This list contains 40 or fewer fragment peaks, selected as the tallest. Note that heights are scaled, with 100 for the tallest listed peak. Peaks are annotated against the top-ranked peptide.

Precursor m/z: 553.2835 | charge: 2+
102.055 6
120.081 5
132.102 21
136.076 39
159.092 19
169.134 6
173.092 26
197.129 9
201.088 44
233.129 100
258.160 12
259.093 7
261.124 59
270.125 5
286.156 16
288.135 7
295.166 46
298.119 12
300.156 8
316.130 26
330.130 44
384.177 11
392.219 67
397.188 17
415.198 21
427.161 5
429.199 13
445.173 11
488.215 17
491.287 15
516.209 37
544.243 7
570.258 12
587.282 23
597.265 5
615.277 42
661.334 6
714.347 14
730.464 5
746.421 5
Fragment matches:
* 102.06 = immonium E
* 132.10 = y1
* 136.08 = immonium Y
* 159.09 = immonium W
* 169.13 = internal VP-CO
* 173.09 = a2
* 197.13 = internal VP
* 201.09 = b2
* 233.13 = internal PY-CO
* 258.16 = internal WV-CO
* 259.09 = internal EE
* 261.12 = internal PY
* 286.16 = internal WV
* 288.14 = internal EW-CO
* 295.17 = y2
* 298.12 = internal EW-H2O
* 316.13 = internal EW
* 330.13 = b3
* 392.22 = y3
* 397.19 = internal EWV-H2O
* 415.20 = internal EWV
* 427.16 = internal EEW-H2O
* 445.17 = internal EEW
* 488.22 = a4
* 491.29 = y4
* 516.21 = b4
* 544.24 = internal EEWV
* 587.28 = a5
* 597.27 = b5-H2O
* 615.28 = b5
* 714.35 = b6
Likeliest peptide: AEEWVVPYI (confident, 99%)
PTMs: none
Error: +3.0 ppm
Share of listed intensity explained: 92%
Cleavages seen: 7 of 8
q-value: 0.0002
Protein: Protein LDOC1 (LDOC1, O95751)
Location: 100-108
Observed mass: 1104.552 Da

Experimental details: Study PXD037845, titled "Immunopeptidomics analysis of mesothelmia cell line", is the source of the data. The biological material was derived from Homo sapiens. Undigested sample; no protease applied. Instrument: Orbitrap Fusion.